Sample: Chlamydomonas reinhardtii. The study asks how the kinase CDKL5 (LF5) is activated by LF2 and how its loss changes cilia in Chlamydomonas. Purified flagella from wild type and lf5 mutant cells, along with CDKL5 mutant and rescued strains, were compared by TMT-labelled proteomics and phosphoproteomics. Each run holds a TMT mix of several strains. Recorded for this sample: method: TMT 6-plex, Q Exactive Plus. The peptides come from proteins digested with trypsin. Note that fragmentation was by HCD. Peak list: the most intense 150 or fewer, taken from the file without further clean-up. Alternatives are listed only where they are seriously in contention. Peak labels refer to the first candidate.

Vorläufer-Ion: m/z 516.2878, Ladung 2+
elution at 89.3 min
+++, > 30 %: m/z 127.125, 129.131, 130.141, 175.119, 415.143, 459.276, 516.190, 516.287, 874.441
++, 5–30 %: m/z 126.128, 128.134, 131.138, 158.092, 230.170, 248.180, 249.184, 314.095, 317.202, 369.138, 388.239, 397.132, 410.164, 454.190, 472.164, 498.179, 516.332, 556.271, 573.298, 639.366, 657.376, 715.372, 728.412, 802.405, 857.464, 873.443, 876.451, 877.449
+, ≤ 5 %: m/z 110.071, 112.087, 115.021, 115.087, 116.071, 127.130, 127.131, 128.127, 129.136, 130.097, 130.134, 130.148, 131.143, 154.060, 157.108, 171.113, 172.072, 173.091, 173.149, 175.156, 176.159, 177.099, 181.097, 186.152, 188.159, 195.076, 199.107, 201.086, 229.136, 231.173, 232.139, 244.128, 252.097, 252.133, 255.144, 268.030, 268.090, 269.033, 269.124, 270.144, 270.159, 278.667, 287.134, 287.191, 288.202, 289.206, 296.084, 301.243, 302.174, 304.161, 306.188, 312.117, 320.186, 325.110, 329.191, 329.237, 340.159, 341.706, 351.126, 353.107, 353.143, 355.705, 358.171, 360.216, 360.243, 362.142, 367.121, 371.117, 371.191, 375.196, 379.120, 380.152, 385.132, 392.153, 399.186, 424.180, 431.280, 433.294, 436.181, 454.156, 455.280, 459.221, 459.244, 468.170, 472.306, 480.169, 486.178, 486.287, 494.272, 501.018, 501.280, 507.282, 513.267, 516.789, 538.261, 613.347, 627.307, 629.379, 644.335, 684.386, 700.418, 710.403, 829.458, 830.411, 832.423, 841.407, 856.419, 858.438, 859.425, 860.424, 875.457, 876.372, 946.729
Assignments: 175.119 (y1); 304.161 (y2); 375.196 (y3); 573.298 (y5); 644.335 (y6); 715.372 (y7); 317.202 (b1); 388.239 (b2); 459.276 (b3); 657.376 (b5); 728.412 (b6); 157.108 (y1-H2O); 158.092 (y1-NH3); 287.134 (y2-NH3); 358.171 (y3-NH3); 459.221 (y4-NH3); 556.271 (y5-NH3); 627.307 (y6-NH3); 639.366 (b5-H2O); 710.403 (b6-H2O); 289.206 (a1); 360.243 (a2); 431.280 (a3); 629.379 (a5); 700.418 (a6); 507.282 (precursor-H2O^2); 516.287 (precursor^2); 252.133 (APT-H2O internal); 270.144 (APT internal); 399.186 (PTAE internal); 112.087 (imm(R-NH3)); 230.170 (intact tag); 126.128 (reporter); 127.125 (reporter); 127.130 (reporter); 127.131 (reporter); 128.127 (reporter); 128.134 (reporter); 129.131 (reporter); 129.136 (reporter); 130.134 (reporter); 130.141 (reporter); 130.148 (reporter); 131.138 (reporter); 131.143 (reporter); 231.173 (intact tag M+1); 516.789 (precursor^2 M+1)
Ranked matches:
1. (+229.16)-SAAPTAER | confident, 99%
Mods: a TMT 6/10/11-plex tag on the N-terminus
Formula: C40[13C]4H75N12[15N]O15
Theoretical neutral mass: 1030.5610 Da
Explained intensity: 51%
Protein: mitogen-activated protein kinase kinase kinase (CHLRE_17g728700v5, A0A2K3CQT2)
Organism: Chlamydomonas reinhardtii
Measured neutral mass: 1030.561 Da
Order not shown by the fragments: P4-T5